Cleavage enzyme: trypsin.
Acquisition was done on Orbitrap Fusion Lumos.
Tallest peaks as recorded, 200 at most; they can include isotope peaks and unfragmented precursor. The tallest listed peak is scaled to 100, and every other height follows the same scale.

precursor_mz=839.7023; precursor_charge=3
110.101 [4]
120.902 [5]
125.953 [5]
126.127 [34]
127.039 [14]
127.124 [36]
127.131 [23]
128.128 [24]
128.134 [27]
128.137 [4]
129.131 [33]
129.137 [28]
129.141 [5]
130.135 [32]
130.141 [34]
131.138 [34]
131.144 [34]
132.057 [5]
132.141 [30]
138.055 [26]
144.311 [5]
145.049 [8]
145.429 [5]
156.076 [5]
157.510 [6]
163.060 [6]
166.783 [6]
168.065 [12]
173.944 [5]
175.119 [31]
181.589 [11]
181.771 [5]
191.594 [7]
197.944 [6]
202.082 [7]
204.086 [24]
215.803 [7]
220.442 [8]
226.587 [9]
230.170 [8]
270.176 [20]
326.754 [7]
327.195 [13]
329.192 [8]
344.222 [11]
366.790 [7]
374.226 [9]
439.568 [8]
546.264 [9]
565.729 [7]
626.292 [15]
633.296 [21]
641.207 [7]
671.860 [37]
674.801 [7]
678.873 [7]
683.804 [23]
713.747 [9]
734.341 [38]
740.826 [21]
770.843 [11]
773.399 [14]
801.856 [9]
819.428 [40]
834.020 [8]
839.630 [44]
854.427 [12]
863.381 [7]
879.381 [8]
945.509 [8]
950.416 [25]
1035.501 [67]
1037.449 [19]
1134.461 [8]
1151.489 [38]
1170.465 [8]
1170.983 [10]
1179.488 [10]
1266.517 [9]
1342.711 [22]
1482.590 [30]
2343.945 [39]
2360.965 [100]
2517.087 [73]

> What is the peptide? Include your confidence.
{"(+304.21)-RENDTDSEDNSSETSNQER": "99%"}

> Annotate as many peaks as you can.
reporter ion (126.127) | reporter ion (127.124) | reporter ion (127.131) | reporter ion (128.128) | reporter ion (128.134) | reporter ion (128.137) | reporter ion (129.131) | reporter ion (129.137) | reporter ion (129.141) | reporter ion (130.135) | reporter ion (130.141) | reporter ion (131.138) | reporter ion (131.144) | reporter ion (132.141) | y1 (175.119) | y4 (546.264) | b8^2 (626.292) | y5 (633.296) | b9-H2O^2 (674.801) | b9^2 (683.804) | y6 (734.341) | b10^2 (740.826) | b4 (819.428) | precursor-NH3^3 (834.020) | y7 (863.381) | y8 (950.416) | b6 (1035.501) | y9 (1037.449) | y10-NH3 (1134.461) | y10 (1151.489) | y11 (1266.517) | y13 (1482.590) | precursor (2517.087)

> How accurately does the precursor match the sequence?
The theoretical value, m/z 839.7013, yields a relative error of +1.2 ppm.